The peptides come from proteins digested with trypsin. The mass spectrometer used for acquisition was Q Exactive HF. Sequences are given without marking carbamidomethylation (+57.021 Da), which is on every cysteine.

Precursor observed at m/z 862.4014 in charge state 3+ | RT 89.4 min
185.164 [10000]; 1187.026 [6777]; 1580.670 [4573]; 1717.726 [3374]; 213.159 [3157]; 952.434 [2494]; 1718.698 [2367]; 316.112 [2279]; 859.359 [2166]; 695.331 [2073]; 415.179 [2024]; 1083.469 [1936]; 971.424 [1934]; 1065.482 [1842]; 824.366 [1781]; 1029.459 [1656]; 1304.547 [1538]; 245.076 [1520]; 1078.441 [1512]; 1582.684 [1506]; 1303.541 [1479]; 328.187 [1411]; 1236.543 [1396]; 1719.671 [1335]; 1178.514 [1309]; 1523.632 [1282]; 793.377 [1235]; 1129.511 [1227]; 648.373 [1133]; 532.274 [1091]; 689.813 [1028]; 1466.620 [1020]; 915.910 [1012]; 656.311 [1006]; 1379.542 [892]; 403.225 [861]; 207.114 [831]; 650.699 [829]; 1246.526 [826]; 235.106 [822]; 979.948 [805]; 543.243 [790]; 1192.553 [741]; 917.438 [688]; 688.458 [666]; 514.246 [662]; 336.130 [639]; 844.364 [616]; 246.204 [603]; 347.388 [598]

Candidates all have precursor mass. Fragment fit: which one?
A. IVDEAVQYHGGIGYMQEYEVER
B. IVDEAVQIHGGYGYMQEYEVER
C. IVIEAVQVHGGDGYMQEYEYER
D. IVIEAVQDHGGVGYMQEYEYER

(B)
Count of matched b and y ions: 16 for A, 21 for B, 3 for C and 8 for D.

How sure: 0.99
Peak labels: 185.164 -> a2, 213.159 -> b2, 245.076 -> DE internal, 316.112 -> DEA internal, 328.187 -> b3, 403.225 -> y3, 415.179 -> VDEA internal, 532.274 -> y4, 695.331 -> y5, 824.366 -> y6, 859.359 -> y14(2+), 915.910 -> y15(2+), 952.434 -> y7, 971.424 -> y16-NH3(2+), 979.948 -> y16(2+), 1029.459 -> y17(2+), 1065.482 -> y8-H2O, 1083.469 -> y8, 1129.511 -> y19(2+), 1178.514 -> y20-NH3(2+), 1187.026 -> y20(2+), 1236.543 -> y21(2+), 1246.526 -> y9, 1303.541 -> y10, 1304.547 -> y10+i, 1466.620 -> y11, 1523.632 -> y12, 1580.670 -> y13, 1717.726 -> y14